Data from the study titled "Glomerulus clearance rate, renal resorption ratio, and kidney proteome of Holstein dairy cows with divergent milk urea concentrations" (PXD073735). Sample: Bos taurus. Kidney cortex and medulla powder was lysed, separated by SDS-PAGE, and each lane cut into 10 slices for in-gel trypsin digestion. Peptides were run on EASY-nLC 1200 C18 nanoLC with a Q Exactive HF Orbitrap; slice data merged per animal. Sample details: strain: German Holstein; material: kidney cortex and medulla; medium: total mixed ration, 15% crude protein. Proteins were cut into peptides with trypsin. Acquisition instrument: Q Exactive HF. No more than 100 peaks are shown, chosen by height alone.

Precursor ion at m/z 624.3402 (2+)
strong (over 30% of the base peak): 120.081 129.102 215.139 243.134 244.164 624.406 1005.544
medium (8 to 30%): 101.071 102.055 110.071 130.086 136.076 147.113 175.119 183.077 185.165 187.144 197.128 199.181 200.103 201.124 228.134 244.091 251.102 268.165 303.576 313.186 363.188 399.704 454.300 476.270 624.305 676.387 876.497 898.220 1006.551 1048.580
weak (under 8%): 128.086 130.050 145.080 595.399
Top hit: LEESLSIISEK
Match confidence: 0.99
Modified residues: none
Theoretical neutral mass: 1246.6656 Da
Precursor error: +0.2 ppm
Intensity explained: 46%
Cleavages seen: 6 of 10
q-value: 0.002
Protein: Protein phosphatase 1 regulatory subunit 21 (PPP1R21, A5D7H6)
Species: Bos taurus
Order not fixed by the main ion series: L1-E2, S4-L5, S6-I7, S9-E10
Annotation: 147.113 -> y1 +K | 363.188 -> y3 +SE | 476.270 -> y4 +I | 676.387 -> y6 +SI | 876.497 -> y8 +SL | 1005.544 -> y9 +E | 243.134 -> b2 +LE | 129.102 -> y1-H2O | 130.086 -> y1-NH3 | 215.139 -> a2 | 201.124 -> internal-SL | 102.055 -> immonium E | 1006.551 -> y9+i